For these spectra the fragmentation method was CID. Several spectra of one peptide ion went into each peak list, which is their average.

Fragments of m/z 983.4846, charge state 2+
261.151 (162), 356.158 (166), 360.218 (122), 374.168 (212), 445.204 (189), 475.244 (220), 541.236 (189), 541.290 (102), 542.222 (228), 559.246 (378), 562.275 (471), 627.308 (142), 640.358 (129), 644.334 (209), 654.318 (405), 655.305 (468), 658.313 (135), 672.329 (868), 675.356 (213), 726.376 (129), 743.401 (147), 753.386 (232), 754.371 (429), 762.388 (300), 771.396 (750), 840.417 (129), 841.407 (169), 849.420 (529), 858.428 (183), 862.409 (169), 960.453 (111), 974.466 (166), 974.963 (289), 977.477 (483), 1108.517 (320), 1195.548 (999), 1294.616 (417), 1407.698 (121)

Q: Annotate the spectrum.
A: 261.151: y2, 356.158: b3-H2O, 360.218: y3, 374.168: b3, 445.204: b4, 475.244: y4, 541.236: b5-H2O, 542.222: b5-NH3, 559.246: b5, 562.275: y5, 644.334: a6, 654.318: b6-H2O, 655.305: b6-NH3, 672.329: b6, 675.356: y6, 743.401: a7, 753.386: b7-H2O, 754.371: b7-NH3, 762.388: y7, 771.396: b7, 840.417: b8-H2O, 841.407: b8-NH3, 849.420: y8, 858.428: b8, 862.409: y16(2+), 960.453: y9-NH3, 974.466: p-H2O(2+), 974.963: p-NH3(2+), 977.477: y9, 1108.517: y10, 1195.548: y11, 1294.616: y12, 1407.698: y13

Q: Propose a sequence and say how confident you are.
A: ELMANLVSMQSSLSDVNK 99%

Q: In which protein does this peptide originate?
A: Phosphoglucomutase, cytoplasmic 1 (P93804), residues 460 to 477; it is shared, with other genes numbering 1.